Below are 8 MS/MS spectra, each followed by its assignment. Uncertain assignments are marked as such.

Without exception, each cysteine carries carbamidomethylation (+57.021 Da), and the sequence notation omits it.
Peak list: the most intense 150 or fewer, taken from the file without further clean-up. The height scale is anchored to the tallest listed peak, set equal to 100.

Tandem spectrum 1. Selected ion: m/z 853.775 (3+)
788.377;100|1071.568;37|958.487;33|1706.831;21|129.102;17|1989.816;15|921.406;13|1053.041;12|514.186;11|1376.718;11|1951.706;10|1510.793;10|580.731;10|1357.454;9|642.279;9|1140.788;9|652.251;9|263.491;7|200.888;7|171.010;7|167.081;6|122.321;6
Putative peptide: KQPTPPPDQWAEILGIPGEDDKK (0.60)
Precursor neutral mass: 2558.303 Da
What each peak is: y7 at 788.377, y9 at 958.487, y10 at 1071.568, y19++ at 1053.041, y1-H2O at 129.102

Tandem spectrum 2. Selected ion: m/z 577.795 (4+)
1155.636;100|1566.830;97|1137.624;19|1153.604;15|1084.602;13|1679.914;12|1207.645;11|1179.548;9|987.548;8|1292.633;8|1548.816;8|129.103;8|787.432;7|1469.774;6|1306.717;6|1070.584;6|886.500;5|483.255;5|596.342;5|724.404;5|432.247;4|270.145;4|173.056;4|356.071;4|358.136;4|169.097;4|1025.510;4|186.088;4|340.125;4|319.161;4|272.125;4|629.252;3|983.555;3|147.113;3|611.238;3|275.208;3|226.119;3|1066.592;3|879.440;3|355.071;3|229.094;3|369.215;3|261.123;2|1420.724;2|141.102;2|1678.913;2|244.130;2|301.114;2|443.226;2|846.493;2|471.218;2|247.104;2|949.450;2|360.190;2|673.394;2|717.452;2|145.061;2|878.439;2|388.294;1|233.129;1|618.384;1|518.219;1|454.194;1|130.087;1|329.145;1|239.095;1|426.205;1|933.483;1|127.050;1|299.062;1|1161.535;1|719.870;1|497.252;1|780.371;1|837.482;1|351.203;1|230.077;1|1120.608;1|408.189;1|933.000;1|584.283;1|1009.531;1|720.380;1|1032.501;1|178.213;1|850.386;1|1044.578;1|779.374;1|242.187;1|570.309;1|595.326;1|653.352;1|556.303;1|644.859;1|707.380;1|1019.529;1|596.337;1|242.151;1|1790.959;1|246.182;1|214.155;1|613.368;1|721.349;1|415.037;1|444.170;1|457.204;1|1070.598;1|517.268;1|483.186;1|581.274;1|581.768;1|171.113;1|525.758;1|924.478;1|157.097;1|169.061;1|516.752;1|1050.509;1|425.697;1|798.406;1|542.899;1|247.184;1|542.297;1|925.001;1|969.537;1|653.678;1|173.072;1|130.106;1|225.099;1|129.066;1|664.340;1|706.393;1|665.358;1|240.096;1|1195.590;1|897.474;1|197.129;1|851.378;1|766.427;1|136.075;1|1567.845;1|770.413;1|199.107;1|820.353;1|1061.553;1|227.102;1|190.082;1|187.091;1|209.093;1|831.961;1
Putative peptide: DGVGDGQIPYVHSHEVTEIKK (0.99)
Calculated monoisotopic mass: 2307.1495 Da; Taxon: Trichoplusia ni; Precursor neutral mass: 2307.151 Da
What each peak is: y1 at 147.113, y2 at 275.208, y3 at 388.294, y5 at 618.384, y6 at 717.452, y7 at 846.493, y8 at 983.555, y9 at 1070.584, y10 at 1207.645, y11 at 1306.717, y12 at 1469.774, y13 at 1566.830, y14 at 1679.914, y16++ at 933.000, b2 at 173.056, b3 at 272.125, b4 at 329.145, b5 at 444.170, b7 at 629.252, y1-H2O at 129.103, y1-NH3 at 130.087, y10-H2O++ at 595.326, y11-H2O++ at 644.859, y13-H2O at 1548.816, y15-NH3 at 1790.959, b6-H2O at 483.186, b7-H2O at 611.238, a2 at 145.061, a3 at 244.130, int GDG at 230.077, int DGQ at 301.114, int GDGQ at 358.136, int PYV at 360.190, int PYVH at 497.252, int PYVHS at 584.283, immonium Y at 136.075, y1-H2O isotope at 130.106, y13 isotope at 1567.845

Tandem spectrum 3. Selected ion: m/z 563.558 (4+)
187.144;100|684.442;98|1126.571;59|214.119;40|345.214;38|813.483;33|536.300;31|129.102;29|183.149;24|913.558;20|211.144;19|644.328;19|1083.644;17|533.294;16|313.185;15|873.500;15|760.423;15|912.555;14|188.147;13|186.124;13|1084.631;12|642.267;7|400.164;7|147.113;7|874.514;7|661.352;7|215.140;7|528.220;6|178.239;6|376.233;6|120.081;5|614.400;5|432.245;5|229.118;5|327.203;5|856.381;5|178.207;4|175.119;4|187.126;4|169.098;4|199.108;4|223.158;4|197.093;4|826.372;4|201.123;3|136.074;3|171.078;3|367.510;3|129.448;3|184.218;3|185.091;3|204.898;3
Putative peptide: TLFDHQNPSKPIIVQTSPTK (0.99)
Calculated monoisotopic mass: 2250.2008 Da; Taxon: Trichoplusia ni; Precursor neutral mass: 2250.203 Da
What each peak is: y1 at 147.113, y3 at 345.214, y4 at 432.245, y5 at 533.294, y6 at 661.352, y7 at 760.423, y8 at 873.500, y10 at 1083.644, b2 at 215.140, y1-H2O at 129.102, y3-H2O at 327.203, y6-NH3 at 644.328, a2 at 187.144, int PSK at 313.185, int FDH at 400.164, int FDHQ at 528.220, immonium F at 120.081, a2 isotope at 188.147

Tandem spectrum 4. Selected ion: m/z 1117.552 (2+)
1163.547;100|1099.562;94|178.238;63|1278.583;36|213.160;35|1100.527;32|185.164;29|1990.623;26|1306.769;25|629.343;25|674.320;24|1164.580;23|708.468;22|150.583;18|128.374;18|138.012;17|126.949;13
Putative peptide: LVINFGPSQDPDGVTM(ox)VDSVK (0.60)
Precursor neutral mass: 2233.089 Da
What each peak is: y11 at 1163.547, y12 at 1278.583, b2 at 213.160, y11-CH4SO at 1099.562, a2 at 185.164

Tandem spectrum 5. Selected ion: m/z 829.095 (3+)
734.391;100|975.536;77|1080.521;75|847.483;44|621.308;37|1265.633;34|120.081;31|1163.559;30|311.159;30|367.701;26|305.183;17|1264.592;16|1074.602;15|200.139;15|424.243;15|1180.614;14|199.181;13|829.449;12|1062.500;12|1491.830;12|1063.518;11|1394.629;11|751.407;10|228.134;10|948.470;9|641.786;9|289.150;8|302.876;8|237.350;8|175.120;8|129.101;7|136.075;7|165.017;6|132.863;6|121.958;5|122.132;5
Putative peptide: HLQQNLIQVFTTNENSEALSAK (0.90)
Calculated monoisotopic mass: 2484.2609 Da; Precursor neutral mass: 2484.263 Da
What each peak is: y3 at 305.183, y9 at 948.470, y10 at 1062.500, y11 at 1163.559, y12 at 1264.592, b5 at 621.308, b5++ at 311.159, b6 at 734.391, b6++ at 367.701, b7 at 847.483, b7++ at 424.243, b8 at 975.536, b9 at 1074.602, y1-H2O at 129.101, y2-H2O at 200.139, y13-NH3 at 1394.629, int NL at 228.134, immonium F at 120.081

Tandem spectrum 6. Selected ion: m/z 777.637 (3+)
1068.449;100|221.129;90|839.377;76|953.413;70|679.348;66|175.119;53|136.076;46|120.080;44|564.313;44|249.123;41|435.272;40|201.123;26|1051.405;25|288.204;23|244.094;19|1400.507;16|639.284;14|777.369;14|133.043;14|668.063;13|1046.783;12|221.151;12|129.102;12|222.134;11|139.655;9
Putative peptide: TFDQFEYDGCDNCDEFLR (0.99)
Calculated monoisotopic mass: 2329.8892 Da; Precursor neutral mass: 2329.889 Da
What each peak is: y1 at 175.119, y2 at 288.204, y3 at 435.272, y4 at 564.313, y5 at 679.348, y6 at 839.377, y7 at 953.413, y8 at 1068.449, y11 at 1400.507, b2 at 249.123, b5 at 639.284, y8-NH3 at 1051.405, a2 at 221.129, int DQ at 244.094, immonium F at 120.080, immonium C(cam) at 133.043, immonium Y at 136.076, a2 isotope at 222.134

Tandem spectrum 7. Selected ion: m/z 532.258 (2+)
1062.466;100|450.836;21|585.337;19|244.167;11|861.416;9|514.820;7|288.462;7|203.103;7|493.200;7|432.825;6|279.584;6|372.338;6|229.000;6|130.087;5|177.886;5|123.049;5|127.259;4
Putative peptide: TTM(ox)ENNLPK (0.90)
Calculated monoisotopic mass: 1062.5016 Da; Taxon: Trichoplusia ni; Precursor neutral mass: 1062.501 Da
What each peak is: y2 at 244.167, y5 at 585.337, y7 at 861.416, b2 at 203.103, y1-NH3 at 130.087

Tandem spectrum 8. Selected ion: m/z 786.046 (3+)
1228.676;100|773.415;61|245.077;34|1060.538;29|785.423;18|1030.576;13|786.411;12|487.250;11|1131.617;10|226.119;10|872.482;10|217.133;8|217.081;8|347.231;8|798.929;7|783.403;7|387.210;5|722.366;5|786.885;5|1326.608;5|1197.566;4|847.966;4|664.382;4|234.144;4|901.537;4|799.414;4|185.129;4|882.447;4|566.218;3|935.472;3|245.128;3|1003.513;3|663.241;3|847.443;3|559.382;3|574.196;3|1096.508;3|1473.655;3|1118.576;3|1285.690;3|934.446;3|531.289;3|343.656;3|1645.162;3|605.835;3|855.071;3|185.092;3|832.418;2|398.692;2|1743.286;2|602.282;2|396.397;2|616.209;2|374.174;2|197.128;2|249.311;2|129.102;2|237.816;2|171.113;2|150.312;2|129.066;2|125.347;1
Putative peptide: GCSEAASPPPATLNMVPSETALR (0.60)
Precursor neutral mass: 2355.116 Da
What each peak is: y7 at 773.415, y7++ at 387.210, y8 at 872.482, y9 at 1003.513, y15++ at 798.929, y16++ at 847.443, b7 at 663.241, y17-NH3++ at 882.447

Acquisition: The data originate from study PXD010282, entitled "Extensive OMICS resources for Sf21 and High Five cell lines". The study's record names Spodoptera frugiperda and Trichoplusia ni. Digestion of the proteins employed trypsin. Peaks come from MaxQuant's processed lists, in which most multiply charged fragments are given as 1+.